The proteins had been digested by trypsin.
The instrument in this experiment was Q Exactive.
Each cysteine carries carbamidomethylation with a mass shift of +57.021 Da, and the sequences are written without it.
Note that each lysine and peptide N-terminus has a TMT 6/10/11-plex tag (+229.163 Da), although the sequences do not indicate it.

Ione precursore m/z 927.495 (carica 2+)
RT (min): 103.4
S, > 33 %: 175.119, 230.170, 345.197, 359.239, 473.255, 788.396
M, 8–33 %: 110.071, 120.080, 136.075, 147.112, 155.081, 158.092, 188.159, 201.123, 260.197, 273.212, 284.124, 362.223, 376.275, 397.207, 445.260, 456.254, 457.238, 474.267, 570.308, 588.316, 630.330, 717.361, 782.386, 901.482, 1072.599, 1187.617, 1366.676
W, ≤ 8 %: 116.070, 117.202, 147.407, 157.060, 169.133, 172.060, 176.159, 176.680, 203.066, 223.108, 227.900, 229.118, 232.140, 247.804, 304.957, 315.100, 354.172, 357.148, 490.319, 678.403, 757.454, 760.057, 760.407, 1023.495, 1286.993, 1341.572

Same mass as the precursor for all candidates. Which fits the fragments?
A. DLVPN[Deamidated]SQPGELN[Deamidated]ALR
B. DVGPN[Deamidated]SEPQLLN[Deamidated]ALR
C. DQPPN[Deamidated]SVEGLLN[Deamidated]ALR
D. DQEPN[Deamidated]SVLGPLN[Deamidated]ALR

C, namely DQPPN[Deamidated]SVEGLLN[Deamidated]ALR. Series b and y, matched ions: 4 for A, 4 for B, 10 for C and 5 for D.

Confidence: 99%
Peak identities:
y3+ 359.239
b1+ 345.197
intact tag 230.170
y1+ 175.119
b2+ 473.255
y4+ 474.267
a2+ 445.260
y10+ 1072.599
b5+ 782.386
y1-NH3+ 158.092
y4-NH3+ 457.238
y11+ 1187.617
VE-CO internal 201.123
y4-H2O+ 456.254
b3+ 570.308
VE internal 229.118
y7+ 757.454
N[Deamidated]S internal 203.066